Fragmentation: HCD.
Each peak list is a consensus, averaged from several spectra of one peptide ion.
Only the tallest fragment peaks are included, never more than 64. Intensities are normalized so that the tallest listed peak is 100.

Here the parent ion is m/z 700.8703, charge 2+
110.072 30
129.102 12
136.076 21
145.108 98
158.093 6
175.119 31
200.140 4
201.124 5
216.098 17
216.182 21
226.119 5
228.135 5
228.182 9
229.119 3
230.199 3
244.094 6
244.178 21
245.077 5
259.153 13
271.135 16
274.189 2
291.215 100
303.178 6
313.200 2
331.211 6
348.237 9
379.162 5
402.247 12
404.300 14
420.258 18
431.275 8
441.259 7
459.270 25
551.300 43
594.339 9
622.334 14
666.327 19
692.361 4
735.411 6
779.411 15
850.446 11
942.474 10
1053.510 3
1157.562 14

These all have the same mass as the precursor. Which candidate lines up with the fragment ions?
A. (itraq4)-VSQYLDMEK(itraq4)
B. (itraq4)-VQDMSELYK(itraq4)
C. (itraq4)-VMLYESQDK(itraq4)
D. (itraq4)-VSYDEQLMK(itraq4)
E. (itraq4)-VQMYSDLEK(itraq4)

Chosen: A ((itraq4)-VSQYLDMEK(itraq4)). b and y ions with a match: 13 for A, 3 for B, 3 for C, 4 for D and 6 for E.

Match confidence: firm, 99%
Ions assigned: 136.076 (immonium Y); 145.108 (intact tag); 201.124 (LD-CO internal); 216.098 (SQ internal); 216.182 (a1); 229.119 (LD internal); 244.178 (b1); 274.189 (y1-NH3); 291.215 (y1); 313.200 (b2-H2O); 331.211 (b2); 379.162 (SQY internal); 402.247 (y2-H2O); 420.258 (y2); 431.275 (a3); 441.259 (b3-H2O); 459.270 (b3); 551.300 (y3); 594.339 (a4); 622.334 (b4); 666.327 (y4); 692.361 (prec-NH3 2+); 735.411 (b5); 779.411 (y5); 850.446 (b6); 942.474 (y6); 1053.510 (y7-NH3); 1157.562 (y8)